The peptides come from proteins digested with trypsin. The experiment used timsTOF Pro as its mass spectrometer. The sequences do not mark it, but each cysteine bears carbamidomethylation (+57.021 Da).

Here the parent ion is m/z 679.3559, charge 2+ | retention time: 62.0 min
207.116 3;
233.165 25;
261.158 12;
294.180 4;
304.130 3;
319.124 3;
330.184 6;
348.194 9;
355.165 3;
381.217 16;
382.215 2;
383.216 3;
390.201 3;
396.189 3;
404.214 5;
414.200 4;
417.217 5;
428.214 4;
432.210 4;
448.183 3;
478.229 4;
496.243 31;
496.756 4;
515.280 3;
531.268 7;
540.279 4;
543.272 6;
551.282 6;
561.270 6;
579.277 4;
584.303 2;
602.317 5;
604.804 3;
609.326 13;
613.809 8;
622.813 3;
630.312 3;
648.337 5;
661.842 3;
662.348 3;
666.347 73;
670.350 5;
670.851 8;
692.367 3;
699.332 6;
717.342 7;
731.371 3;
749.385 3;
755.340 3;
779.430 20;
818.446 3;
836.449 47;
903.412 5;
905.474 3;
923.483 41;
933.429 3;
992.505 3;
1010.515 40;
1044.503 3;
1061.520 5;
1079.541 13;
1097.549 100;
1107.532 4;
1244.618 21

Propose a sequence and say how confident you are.
IFSSSGIGIDSFK
Est. probability: 99%
Lower-ranked matches: n/a

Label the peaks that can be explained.
  1097.549 y11
  666.347 y6
  836.449 y8
  923.483 y9
  1010.515 y10
  496.243 y4
  233.165 a2
  1244.618 y12
  779.430 y7
  381.217 y3
  609.326 y5
  1079.541 y11-H2O
  261.158 b2
  348.194 b3
  613.809 y12-H2O²⁺
  670.851 prec-H2O²⁺ isotope
  551.282 a6
  330.184 b3-H2O
  561.270 b6-H2O
  648.337 y6-H2O
  670.350 prec-H2O²⁺
  417.217 b4-H2O
  540.279 y11-H2O²⁺
  294.180 y2
  579.277 b6
  478.229 y4-H2O
  496.756 y10-H2O²⁺
  319.124 internal-SSSG
  622.813 y12²⁺
  731.371 b8-H2O
  992.505 y10-H2O
  905.474 y9-H2O
  692.367 b7
  818.446 y8-H2O
  749.385 b8

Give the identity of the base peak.
m/z 1097.549 represents y11, namely the last 11 residues (SSSGIGIDSFK), charge 1+.

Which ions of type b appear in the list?
b2, b3, b6, b7 and b8.

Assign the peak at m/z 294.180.
The peak at m/z 294.180 comes from y2, that is, the last 2 residues (FK), charge 1+.